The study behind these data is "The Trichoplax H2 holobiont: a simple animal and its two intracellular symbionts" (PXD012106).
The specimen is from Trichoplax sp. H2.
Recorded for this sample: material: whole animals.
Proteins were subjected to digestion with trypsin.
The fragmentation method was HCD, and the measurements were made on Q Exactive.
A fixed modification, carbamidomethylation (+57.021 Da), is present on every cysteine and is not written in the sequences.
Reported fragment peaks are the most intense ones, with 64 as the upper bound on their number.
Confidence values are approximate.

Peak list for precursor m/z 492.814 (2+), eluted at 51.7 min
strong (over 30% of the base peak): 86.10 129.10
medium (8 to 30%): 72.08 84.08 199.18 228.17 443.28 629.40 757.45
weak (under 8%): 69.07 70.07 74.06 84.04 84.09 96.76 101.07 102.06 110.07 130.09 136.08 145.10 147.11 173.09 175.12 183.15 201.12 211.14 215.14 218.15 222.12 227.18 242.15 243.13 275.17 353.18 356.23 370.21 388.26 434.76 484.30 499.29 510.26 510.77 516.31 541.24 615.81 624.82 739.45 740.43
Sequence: VKQLQIGAK
Est. probability: 0.99
Other contenders: -
Monoisotopic mass: 983.6128 Da
Explained intensity: 82%
Backbone bonds with an ion: 8 of 8
Protein match: 40S ribosomal protein S4 (TRIADDRAFT_37748, B3RYD1)
Residues: 126-134
Order not fixed by the main ion series: none
Peak annotations: y1 at 147.11, y2 at 218.15, y3 at 275.17, y4 at 388.26, y5 at 516.31, y6 at 629.40, y7 at 757.45, y8²⁺ at 443.28, b2 at 228.17, b3 at 356.23, y1-H2O at 129.10, y1-NH3 at 130.09, y2-NH3 at 201.12, y5-NH3 at 499.29, y7-NH3 at 740.43, y8-NH3²⁺ at 434.76, b2-NH3 at 211.14, p-NH3²⁺ at 484.30, int QL at 242.15, int QLQ at 370.21, immonium V at 72.08, immonium Q-NH3 at 84.04, immonium K-NH3 at 84.08, immonium L/I at 86.10, immonium Q at 101.07